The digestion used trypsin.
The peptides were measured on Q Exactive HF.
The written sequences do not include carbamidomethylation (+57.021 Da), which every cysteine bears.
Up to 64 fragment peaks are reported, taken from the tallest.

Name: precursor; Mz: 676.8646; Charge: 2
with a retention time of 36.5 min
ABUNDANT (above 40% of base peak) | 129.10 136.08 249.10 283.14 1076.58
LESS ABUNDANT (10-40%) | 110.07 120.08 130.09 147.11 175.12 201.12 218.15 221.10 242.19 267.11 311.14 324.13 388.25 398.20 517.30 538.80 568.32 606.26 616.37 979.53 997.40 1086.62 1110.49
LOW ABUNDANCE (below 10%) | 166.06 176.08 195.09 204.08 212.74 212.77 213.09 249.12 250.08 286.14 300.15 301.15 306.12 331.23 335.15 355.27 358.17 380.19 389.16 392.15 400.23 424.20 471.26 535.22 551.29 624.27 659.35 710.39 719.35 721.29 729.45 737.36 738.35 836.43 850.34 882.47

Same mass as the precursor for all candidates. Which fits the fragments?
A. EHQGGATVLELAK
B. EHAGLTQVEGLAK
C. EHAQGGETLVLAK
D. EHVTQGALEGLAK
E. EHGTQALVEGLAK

Pick E, EHGTQALVEGLAK. b and y ions matched in the spectrum: 5 for A, 10 for B, 5 for C, 8 for D and 13 for E.

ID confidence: 0.99
Peaks accounted for:
110.07 imm(H)
129.10 y1-H2O
130.09 y1-NH3
147.11 y1
201.12 y2-NH3
218.15 y2
249.10 b2-H2O
267.11 b2
286.14 int(VEG)
300.15 int(EGL)
301.15 int(TQA)
306.12 b3-H2O
324.13 b3
331.23 y3
358.17 int(GTQA)
388.25 y4
424.20 int(HGTQ)
517.30 y5
535.22 b5-H2O
606.26 b6-H2O
616.37 y6
624.27 b6
719.35 b7-H2O
729.45 y7
737.36 b7
836.43 b8
1086.62 y11